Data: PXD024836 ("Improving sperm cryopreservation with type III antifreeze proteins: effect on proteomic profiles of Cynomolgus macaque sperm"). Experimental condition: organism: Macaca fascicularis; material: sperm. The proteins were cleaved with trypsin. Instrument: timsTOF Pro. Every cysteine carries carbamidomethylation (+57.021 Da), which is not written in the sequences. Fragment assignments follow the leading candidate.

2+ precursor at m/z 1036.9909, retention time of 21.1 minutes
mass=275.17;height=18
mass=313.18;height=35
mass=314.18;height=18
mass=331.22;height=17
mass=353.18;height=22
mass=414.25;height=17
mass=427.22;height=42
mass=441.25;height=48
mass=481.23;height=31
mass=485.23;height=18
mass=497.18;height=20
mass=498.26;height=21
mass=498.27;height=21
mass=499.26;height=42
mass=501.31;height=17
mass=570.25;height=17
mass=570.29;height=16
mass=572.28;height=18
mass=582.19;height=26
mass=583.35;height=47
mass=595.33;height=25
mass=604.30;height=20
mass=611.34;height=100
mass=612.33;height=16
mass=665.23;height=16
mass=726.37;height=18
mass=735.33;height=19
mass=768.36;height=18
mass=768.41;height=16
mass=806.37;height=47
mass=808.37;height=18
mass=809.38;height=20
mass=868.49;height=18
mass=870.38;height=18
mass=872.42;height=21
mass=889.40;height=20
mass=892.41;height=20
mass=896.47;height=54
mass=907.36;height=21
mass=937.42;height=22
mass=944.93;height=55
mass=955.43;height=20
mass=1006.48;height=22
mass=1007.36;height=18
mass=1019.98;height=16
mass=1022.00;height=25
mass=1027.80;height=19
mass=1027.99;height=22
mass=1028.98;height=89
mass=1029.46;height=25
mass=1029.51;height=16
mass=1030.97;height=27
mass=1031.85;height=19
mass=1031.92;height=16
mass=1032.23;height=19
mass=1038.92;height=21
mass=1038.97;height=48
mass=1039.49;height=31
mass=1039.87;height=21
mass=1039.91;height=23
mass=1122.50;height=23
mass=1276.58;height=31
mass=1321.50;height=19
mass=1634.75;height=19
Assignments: {"275.17": "y2", "604.30": "y5", "735.33": "y6", "806.37": "y7", "1276.58": "y11", "944.93": "y17++", "313.18": "b3", "441.25": "b4", "498.27": "b5", "611.34": "b6", "726.37": "b7", "896.47": "b9", "808.37": "y15-NH3++", "481.23": "b5-NH3", "583.35": "a6", "1027.99": "precursor-H2O++"}
Sequence: AIQQGIN(deam)AVNQEAMNNTQK (98%)
Mods: deamidation on N7
Precursor mass error: -13.7 ppm
Share of listed intensity explained: 35%
Bonds covered: 12 of 18
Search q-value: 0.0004
Measured neutral mass: 2071.967 Da
Order taken from the database: A1-I2, N10-E12, N15-T17, Q18-K19